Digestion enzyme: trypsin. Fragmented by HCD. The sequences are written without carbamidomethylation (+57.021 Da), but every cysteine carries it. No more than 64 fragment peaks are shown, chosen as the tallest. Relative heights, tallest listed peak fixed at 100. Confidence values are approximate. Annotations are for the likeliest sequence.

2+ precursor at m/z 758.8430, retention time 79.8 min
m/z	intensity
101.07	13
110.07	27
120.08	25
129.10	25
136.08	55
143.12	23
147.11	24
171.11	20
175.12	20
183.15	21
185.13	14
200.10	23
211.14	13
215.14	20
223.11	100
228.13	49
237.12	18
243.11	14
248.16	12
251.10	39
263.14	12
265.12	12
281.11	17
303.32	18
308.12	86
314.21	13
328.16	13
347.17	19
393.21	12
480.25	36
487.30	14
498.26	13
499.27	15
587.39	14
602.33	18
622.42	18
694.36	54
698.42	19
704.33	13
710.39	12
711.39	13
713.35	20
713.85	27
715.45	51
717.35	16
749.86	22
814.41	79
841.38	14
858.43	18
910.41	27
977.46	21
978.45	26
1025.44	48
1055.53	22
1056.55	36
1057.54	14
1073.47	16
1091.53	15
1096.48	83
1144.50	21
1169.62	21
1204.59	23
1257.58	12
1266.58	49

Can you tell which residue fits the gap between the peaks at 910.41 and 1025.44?
Between the peaks lies a gap of 115.03, matching aspartate (D), for which the residue mass is 115.03.

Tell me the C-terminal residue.
Lysine (K).

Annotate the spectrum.
a2 = 223.11 | b3 = 308.12 | y10 = 1096.48 | imm Y = 136.08 | y12 = 1266.58 | y9 = 1025.44 | b2 = 251.10 | y4 = 480.25 | y8 = 910.41 | y1-H2O = 129.10 | y1 = 147.11 | y2 = 248.16

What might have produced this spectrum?
- SYGLADSDDITMTK [confident]